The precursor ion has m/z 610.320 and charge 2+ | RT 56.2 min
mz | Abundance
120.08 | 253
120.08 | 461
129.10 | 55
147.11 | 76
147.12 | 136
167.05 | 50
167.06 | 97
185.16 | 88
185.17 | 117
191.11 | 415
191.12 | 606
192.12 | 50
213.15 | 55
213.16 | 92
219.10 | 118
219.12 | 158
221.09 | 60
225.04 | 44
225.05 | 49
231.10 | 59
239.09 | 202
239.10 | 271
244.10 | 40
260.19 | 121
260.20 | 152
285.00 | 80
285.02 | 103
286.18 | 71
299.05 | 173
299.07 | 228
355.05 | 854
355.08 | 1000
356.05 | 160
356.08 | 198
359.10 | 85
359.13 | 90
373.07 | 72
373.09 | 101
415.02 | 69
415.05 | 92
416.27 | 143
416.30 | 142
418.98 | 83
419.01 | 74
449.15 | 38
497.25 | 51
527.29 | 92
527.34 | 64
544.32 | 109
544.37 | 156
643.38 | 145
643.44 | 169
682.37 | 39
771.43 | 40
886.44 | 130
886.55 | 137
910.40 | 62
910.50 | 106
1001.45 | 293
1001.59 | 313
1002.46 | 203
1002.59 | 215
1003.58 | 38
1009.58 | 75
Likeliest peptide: AFDDQVQGVLK
Match confidence: 99%
PTMs: none; Molecular formula: C54H86N14O18; Monoisotopic mass: 1218.6245 Da; Intensity explained: 29%; Bond coverage: 9 of 10; Observed mass: 1218.625 Da; Residues whose order the peaks leave open: A1-F2
Fragment assignments: 120.08 imm(F) | 129.10 y1-18 | 147.12 y1 | 191.12 a2 | 219.12 b2 | 260.20 y2 | 359.13 y3 | 416.27 y4 | 449.15 b4 | 527.29 y5-17 | 544.37 y5 | 643.44 y6 | 771.43 y7 | 886.55 y8 | 1001.59 y9 | 1002.46 y9 iso1

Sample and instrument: Cleavage enzyme: trypsin. The instrument in this experiment was Orbitrap Fusion Lumos. The fragment scans are low resolution (about ±0.5 m/z).